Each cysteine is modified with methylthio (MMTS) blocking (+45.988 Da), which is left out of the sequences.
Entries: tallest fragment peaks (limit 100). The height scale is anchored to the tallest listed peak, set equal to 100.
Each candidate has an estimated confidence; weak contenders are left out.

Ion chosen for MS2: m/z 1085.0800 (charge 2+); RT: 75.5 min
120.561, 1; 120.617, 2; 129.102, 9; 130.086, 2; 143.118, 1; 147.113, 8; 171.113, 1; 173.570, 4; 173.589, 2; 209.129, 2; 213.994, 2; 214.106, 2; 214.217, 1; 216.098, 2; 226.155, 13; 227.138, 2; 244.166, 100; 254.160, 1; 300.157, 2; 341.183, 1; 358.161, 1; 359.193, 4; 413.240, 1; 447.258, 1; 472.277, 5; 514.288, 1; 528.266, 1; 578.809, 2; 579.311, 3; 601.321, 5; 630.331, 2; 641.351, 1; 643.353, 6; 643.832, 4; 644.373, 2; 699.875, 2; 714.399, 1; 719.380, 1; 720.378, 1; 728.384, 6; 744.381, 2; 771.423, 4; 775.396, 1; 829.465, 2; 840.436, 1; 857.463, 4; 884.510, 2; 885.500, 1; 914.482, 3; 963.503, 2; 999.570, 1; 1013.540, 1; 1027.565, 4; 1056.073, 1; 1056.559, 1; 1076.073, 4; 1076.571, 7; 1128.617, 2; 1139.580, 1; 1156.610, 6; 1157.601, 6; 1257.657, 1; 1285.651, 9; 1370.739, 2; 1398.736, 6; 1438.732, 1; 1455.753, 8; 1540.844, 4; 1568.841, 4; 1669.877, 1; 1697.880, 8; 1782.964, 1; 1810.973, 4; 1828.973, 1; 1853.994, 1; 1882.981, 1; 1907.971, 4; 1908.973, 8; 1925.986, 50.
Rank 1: RPFTQNLGLEELGIELDPK - confident
Modifications: none
Molecular formula: C97H157N25O31
Precursor error: -1.1 ppm
Share of listed intensity explained: 86%
Bonds covered: 15 of 18
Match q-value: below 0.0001
Taxon: Mus musculus
Order taken from the database: R1-P2, F3-Q5
What each peak is:
129.102,y1-H2O+
130.086,y1-NH3+
143.118,int LG-CO
147.113,y1+
171.113,int LG
226.155,y2-H2O+
227.138,y2-NH3+
244.166,y2+
254.160,b2+
300.157,int GLE
341.183,y3-H2O+
358.161,int ELD
359.193,y3+
413.240,int LGLE
472.277,y4+
514.288,b9++
578.809,b10++
579.311,b10++ isotope
601.321,y5+
630.331,b5+
699.875,b12++
714.399,y6+
719.380,b13-H2O++
728.384,b13++
744.381,b6+
771.423,y7+
829.465,a7+
840.436,b7-NH3+
857.463,b7+
884.510,y8+
914.482,b8+
963.503,b17++
999.570,a9+
1013.540,y9+
1027.565,b9+
1076.073,precursor-H2O++
1076.571,precursor-NH3++
1128.617,a10+
1139.580,b10-NH3+
1156.610,b10+
1257.657,a11+
1285.651,b11+
1370.739,a12+
1398.736,b12+
1438.732,b13-NH3+
1455.753,b13+
1540.844,a14+
1568.841,b14+
1697.880,b15+
1782.964,a16+
1810.973,b16+
1907.971,b17-H2O+
1908.973,b17-NH3+
1925.986,b17+

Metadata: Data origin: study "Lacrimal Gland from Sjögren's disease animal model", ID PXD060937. The specimen is from Mus musculus. Protein cleavage by trypsin. Acquisition details: instrument Orbitrap Fusion ETD, fragmentation HCD.